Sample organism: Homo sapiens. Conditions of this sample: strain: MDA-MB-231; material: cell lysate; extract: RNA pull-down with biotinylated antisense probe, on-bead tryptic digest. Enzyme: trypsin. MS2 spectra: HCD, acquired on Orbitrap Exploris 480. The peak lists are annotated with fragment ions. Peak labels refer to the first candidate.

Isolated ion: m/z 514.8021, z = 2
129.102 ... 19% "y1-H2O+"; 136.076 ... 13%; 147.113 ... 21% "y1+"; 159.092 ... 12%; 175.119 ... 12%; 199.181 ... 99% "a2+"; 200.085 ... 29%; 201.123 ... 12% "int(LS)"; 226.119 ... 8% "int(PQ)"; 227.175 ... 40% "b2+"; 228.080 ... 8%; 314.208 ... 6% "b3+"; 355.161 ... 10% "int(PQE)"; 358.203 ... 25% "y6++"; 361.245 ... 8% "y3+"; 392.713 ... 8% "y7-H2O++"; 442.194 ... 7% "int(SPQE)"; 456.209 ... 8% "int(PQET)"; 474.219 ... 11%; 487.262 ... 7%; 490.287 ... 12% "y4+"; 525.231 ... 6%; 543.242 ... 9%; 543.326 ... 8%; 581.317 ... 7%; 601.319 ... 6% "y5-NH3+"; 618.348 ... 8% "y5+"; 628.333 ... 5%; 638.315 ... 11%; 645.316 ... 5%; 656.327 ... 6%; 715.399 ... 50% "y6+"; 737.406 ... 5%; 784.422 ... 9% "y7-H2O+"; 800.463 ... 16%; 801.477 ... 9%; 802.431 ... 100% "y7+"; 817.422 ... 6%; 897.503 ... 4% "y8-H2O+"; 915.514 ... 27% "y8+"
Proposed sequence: ILSPQETLK - near certain, 99%
Modified residues: none; Intensity explained: 72%; Bonds covered: 7 of 8; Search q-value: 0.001; Protein's organism: Homo sapiens; Measured neutral mass: 1027.590 Da; Residues the ladder does not order: T7-L8